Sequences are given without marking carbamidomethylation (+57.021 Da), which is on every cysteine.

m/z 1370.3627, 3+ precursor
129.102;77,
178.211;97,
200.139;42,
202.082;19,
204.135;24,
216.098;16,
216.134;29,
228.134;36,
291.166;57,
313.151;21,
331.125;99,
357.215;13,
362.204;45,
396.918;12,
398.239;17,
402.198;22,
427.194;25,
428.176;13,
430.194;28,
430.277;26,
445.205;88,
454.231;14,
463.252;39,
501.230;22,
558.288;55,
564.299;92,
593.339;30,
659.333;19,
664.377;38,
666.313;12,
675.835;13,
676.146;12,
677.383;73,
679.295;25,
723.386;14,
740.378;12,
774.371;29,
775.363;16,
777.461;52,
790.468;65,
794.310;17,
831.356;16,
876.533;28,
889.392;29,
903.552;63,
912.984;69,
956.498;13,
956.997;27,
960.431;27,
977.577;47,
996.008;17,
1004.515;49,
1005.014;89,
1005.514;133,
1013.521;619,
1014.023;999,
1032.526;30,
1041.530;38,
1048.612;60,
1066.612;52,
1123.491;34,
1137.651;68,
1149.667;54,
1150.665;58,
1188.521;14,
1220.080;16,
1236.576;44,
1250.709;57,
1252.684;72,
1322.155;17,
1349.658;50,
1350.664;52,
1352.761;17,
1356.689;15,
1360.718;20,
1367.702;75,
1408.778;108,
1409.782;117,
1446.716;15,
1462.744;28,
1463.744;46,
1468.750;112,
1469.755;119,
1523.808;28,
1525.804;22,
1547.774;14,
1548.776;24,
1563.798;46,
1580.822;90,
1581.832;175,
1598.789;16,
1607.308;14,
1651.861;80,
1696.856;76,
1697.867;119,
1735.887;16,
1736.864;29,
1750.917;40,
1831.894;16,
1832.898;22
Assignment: unidentified
Measured neutral mass: 4108.066 Da

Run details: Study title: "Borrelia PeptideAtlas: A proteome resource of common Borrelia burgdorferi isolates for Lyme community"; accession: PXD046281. Species: Borreliella burgdorferi. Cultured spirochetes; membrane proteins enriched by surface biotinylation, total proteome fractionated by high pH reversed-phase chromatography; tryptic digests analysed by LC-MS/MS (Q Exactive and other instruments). Sample conditions: run type: fraction series; strain: B31-5A4; extract: total proteome, high pH reversed-phase fractionation; fraction: fraction 4.